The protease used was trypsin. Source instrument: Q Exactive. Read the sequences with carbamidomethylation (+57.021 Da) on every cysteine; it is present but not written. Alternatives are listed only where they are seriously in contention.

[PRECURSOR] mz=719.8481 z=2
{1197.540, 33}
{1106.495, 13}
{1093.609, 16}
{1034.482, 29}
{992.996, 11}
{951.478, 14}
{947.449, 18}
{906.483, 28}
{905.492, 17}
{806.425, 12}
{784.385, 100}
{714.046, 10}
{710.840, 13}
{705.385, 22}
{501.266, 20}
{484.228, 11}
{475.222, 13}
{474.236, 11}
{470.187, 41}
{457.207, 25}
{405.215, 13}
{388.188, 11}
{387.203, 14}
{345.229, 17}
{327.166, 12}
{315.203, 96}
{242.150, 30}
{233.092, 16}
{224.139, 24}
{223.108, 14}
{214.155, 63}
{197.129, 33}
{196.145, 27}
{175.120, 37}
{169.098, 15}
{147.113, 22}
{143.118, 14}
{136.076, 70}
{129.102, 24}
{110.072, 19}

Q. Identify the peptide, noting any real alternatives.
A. QLYSYPADADPAK (prob. 99%)

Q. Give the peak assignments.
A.
* 784.385 = y8+
* 315.203 = y3+
* 136.076 = immonium Y
* 214.155 = a2+
* 470.187 = internal PADAD
* 1197.540 = y11+
* 242.150 = b2+
* 1034.482 = y10+
* 129.102 = y1-H2O+
* 224.139 = b2-H2O+
* 147.113 = y1+
* 501.266 = y5+
* 947.449 = y9+
* 169.098 = internal PA
* 387.203 = b3-H2O+
* 710.840 = p-H2O++
* 405.215 = b3+
* 475.222 = b4-NH3+
* 388.188 = b3-NH3+